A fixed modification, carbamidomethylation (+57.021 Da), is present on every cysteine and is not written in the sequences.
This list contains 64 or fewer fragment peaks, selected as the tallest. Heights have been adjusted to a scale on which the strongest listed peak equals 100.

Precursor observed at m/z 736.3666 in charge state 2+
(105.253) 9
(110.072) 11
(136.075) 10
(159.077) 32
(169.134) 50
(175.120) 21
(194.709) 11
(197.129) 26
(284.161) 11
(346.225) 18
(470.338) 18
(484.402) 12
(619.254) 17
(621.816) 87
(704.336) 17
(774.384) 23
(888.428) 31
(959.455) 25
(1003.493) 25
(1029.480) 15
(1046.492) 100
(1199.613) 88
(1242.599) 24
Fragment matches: 175.120: y1+ +R; 774.384: y8+; 888.428: y9+ +N; 959.455: y10+ +A; 1046.492: y11+ +S; 1242.599: y13+ +PV; 621.816: y13++; 159.077: b2+ +SA; 1029.480: y11-NH3+; 169.134: int. PV-CO; 197.129: int. PV; 284.161: int. PVS
Putative IDs:
1. SAAPVSANGGK(carb)AGGER (prob. 0.30)
Precursor neutral mass: 1470.719 Da

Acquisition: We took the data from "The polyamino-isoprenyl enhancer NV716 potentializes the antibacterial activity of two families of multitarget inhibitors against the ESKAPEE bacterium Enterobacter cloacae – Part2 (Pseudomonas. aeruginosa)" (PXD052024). The biological source of the sample is Pseudomonas aeruginosa BWHPSA046. Sample conditions: strain: PAO1; material: total cell lysate; extract: streptavidin enrichment of desthiobiotin-clicked proteins. Protease used: trypsin. The measurements were made on Q Exactive Plus. Processing: isotope clusters collapsed and converted to charge 1; other peaks left as measured.